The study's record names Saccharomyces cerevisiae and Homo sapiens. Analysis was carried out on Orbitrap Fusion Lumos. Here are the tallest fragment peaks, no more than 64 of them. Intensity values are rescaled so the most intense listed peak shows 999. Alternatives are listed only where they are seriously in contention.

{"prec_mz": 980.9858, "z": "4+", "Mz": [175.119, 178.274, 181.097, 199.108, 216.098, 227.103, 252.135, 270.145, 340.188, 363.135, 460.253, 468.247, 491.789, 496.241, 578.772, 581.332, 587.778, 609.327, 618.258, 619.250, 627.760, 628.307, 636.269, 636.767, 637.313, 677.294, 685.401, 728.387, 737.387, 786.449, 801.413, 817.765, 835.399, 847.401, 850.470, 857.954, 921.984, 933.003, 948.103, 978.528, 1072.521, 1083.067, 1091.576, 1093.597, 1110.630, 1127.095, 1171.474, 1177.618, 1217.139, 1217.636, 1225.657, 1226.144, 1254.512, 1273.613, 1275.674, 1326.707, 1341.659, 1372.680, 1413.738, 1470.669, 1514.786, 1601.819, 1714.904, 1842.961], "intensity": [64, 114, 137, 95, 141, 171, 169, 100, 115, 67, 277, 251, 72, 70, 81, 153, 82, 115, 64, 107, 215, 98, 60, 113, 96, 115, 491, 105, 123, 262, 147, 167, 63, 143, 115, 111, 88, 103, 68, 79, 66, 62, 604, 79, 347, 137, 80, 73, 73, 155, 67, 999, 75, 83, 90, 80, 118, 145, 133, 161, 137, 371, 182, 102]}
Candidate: TNM[Oxidation]SSVKT[Phospho]PETVVPTAPELQISTSTDQPVTPKPTSR
Confidence in the match: leaning
Other contenders: TNM[Oxidation]SS[Phospho]VKTPETVVPTAPELQISTSTDQPVTPKPTSR - doubtful; TNM[Oxidation]S[Phospho]SVKTPETVVPTAPELQISTSTDQPVTPKPTSR - doubtful
The doubt is over which residue is modified.
Observed mass: 3919.914 Da
What each peak is, taking the likeliest candidate:
y1+	175.119
internal-PT-H2O	181.097
internal-PT	199.108
b2+	216.098
internal-PE	227.103
internal-PTA-H2O	252.135
internal-PTA	270.145
internal-PEL	340.188
b3+	363.135
y4+	460.253
internal-PELQ	468.247
y9++	491.789
internal-PTAPE	496.241
internal-PELQI	581.332
b11-H3PO4++	587.778
internal-PTAPEL	609.327
b6-H2O+	618.258
b11-H2O++	627.760
b6+	636.269
b11++	636.767
b12-H3PO4++	637.313
b12-H2O++	677.294
y6+	685.401
y7+	786.449
y15++	801.413
y23+++	817.765
b8-H3PO4+	847.401
y16++	857.954
y17++	921.984
y18++	978.528
y20-NH3++	1083.067
y20++	1091.576
y10-NH3+	1093.597
y10+	1110.630
y21++	1127.095
b10+	1171.474
y22++	1177.618
y23-H2O++	1217.139
y23-NH3++	1217.636
y11+	1225.657
y23++	1226.144
b11-H2O+	1254.512
b12-H3PO4+	1273.613
y24++	1275.674
y12+	1326.707
b13-H3PO4+	1372.680
y13+	1413.738
b13+	1470.669
y14+	1514.786
y15+	1601.819
y16+	1714.904
y17+	1842.961